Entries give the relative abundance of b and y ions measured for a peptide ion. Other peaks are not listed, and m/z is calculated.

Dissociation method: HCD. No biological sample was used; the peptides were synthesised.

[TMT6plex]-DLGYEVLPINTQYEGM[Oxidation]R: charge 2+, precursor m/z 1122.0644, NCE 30
175.119 9 y(1)
322.154 1 y(2)
345.197 35 b(1)
379.176 14 y(3)
458.281 22 b(2)
508.218 3 y(4)
515.303 15 b(3)
612.788 2 y(10)++
671.282 2 y(5)
678.366 20 b(4)
799.340 2 y(6)
807.409 44 b(5)
900.388 3 y(7)
906.477 59 b(6)
1014.431 4 y(8)
1019.561 100 b(7)
1116.614 3 b(8)
1224.568 42 y(10)
1229.698 9 b(9)
1337.652 12 y(11)
1343.741 3 b(10)
1436.720 5 y(12)
1444.788 1 b(11)
1565.763 4 y(13)
1572.847 3 b(12)
1728.826 1 y(14)
1785.848 2 y(15)
1864.953 2 b(14)
1898.932 1 y(16)

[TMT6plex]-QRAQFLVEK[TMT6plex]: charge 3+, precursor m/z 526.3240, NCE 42
120.081 75 F immonium
257.669 15 b(2)++
293.187 6 b(3)++
357.216 31 b(4)++
358.229 16 b(1)
376.276 100 y(1)
430.751 29 b(5)++
487.293 45 b(6)++
505.318 87 y(2)
514.330 8 b(2)
536.827 18 b(7)++
585.367 17 b(3)
601.348 9 b(8)++
604.387 70 y(3)
713.426 14 b(4)
717.471 22 y(4)
860.494 11 b(5)
864.539 10 y(5)
973.578 10 b(6)
992.598 3 y(6)
1072.646 4 b(7)

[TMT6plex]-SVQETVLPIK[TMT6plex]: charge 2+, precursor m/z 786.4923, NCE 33
317.202 25 b(1)
376.276 59 y(1)
416.271 21 b(2)
489.360 7 y(2)
544.329 15 b(3)
586.413 100 y(3)
673.372 23 b(4)
699.497 31 y(4)
774.419 31 b(5)
798.565 9 y(5)
873.488 40 b(6)
899.613 15 y(6)
986.572 50 b(7)
1028.655 6 y(7)
1156.714 5 y(8)
1196.709 6 b(9)
1255.782 2 y(9)

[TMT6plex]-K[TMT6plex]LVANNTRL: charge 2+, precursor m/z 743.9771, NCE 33
288.203 7 y(2)
389.251 8 y(3)
435.812 9 b(4)++
492.834 10 b(5)++
503.294 9 y(4)
549.855 21 b(6)++
587.428 52 b(1)
600.379 24 b(7)++
617.337 11 y(5)
678.430 100 b(8)++
700.512 20 b(2)
787.442 27 y(7)
799.581 23 b(3)
870.618 11 b(4)
900.526 36 y(8)
984.661 9 b(5)
1098.703 12 b(6)

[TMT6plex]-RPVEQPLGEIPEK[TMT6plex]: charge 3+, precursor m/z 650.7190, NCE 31
301.689 29 y(3)++
356.221 5 b(4)++
358.231 3 y(4)++
376.276 12 y(1)
386.271 3 b(1)
420.250 10 b(5)++
468.777 13 b(6)++
505.318 7 y(2)
525.319 17 b(7)++
553.830 12 b(8)++
556.332 2 y(8)++
602.371 100 y(3)
618.351 85 b(9)++
674.893 49 b(10)++
711.435 3 b(4)
715.455 9 y(4)
723.419 1 b(11)++
787.941 2 b(12)++
839.494 8 b(5)
844.498 2 y(5)
901.519 15 y(6)
1014.603 2 y(7)
1049.630 2 b(7)
1106.652 2 b(8)
1111.656 4 y(8)
1235.695 18 b(9)
1348.779 8 b(10)

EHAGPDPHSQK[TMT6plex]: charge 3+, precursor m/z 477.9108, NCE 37
267.109 59 b(2)
338.146 23 b(3)
364.716 54 y(4)++
376.276 20 y(1)
413.243 73 y(5)++
504.334 20 y(2)
583.312 12 y(9)++
591.366 100 y(3)
607.247 9 b(6)
728.425 9 y(4)
825.478 7 y(5)

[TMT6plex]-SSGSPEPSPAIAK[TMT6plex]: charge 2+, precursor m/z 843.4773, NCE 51
317.202 71 b(1)
376.276 47 y(1)
404.234 61 b(2)
447.313 65 y(2)
461.256 88 b(3)
548.288 100 b(4)
560.397 21 y(3)
631.434 11 y(4)
645.341 5 b(5)
728.487 16 y(5)
774.383 40 b(6)
815.519 3 y(6)
871.436 3 b(7)
912.572 2 y(7)
958.468 5 b(8)